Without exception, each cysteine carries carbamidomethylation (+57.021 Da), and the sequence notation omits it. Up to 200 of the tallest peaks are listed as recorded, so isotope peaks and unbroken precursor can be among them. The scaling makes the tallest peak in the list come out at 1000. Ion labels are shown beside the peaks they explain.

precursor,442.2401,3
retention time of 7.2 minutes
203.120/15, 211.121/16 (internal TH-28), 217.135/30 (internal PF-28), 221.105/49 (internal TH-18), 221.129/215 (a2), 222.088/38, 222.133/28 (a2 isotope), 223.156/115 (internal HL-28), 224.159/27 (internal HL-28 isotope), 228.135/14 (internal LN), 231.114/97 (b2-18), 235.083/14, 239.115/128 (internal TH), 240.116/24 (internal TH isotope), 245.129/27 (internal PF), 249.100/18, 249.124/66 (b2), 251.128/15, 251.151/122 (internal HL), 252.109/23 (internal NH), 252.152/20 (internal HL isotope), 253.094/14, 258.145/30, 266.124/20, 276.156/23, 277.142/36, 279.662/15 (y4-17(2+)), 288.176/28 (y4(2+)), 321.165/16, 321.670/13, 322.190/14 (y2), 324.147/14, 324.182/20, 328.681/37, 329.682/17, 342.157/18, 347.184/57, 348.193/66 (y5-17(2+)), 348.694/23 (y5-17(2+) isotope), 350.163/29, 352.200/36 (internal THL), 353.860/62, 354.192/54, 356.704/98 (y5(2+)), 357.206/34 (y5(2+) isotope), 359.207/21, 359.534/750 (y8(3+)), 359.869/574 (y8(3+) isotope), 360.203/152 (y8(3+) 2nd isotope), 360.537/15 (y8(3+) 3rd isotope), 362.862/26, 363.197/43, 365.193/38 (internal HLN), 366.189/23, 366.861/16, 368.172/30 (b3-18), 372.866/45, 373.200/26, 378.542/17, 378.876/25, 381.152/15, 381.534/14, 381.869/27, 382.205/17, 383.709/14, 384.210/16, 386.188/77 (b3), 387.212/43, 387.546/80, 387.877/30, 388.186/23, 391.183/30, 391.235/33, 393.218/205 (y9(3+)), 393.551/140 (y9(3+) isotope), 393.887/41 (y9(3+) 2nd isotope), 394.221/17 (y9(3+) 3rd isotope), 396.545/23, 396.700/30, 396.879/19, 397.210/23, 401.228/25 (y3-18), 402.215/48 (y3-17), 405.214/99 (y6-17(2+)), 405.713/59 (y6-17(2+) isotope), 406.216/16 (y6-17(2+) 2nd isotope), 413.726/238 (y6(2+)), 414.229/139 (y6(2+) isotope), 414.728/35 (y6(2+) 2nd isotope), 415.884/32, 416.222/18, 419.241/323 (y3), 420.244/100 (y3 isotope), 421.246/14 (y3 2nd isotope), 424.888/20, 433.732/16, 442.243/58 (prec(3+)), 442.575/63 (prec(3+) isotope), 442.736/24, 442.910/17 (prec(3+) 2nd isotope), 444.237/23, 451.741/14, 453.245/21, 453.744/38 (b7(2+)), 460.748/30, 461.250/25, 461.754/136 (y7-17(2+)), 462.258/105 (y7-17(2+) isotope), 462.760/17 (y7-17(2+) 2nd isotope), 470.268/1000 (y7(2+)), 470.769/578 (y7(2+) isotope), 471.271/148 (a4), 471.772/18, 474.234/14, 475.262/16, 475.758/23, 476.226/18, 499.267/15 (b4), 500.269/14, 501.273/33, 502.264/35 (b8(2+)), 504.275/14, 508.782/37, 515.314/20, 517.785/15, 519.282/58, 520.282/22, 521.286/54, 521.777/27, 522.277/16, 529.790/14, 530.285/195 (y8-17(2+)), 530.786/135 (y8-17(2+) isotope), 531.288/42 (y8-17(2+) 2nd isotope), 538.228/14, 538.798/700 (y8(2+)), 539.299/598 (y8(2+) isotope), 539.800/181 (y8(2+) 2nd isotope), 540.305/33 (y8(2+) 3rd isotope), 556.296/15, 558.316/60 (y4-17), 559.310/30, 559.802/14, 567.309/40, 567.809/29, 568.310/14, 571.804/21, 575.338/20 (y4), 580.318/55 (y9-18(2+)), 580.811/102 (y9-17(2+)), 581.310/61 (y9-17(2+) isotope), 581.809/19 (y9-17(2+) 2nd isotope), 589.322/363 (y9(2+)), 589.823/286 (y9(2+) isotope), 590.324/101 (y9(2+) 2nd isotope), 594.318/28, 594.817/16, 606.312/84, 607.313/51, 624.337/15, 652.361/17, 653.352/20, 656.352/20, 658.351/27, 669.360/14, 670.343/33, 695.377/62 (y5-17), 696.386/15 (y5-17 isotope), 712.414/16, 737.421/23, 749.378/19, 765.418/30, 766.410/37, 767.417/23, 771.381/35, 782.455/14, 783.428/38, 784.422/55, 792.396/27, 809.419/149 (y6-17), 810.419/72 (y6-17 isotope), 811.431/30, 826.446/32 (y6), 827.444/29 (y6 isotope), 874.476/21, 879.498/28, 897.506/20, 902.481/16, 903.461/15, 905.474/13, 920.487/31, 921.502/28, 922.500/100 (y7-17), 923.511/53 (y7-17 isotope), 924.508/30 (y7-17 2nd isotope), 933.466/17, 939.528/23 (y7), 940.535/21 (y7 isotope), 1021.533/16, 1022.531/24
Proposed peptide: FTHLNHRPFR
Estimated probability: 0.99
Modifications: none | Calculated monoisotopic mass: 1323.6949 Da | Error: +2.7 ppm | Share of listed intensity explained: 78% | Backbone bonds with an ion: 8 of 9 | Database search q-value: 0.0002 | Residues whose order the peaks leave open: F9-R10

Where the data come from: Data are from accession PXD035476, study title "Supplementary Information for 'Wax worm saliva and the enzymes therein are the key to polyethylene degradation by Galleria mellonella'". The specimen is from Galleria mellonella. The digestion used trypsin. Measured on Q Exactive HF.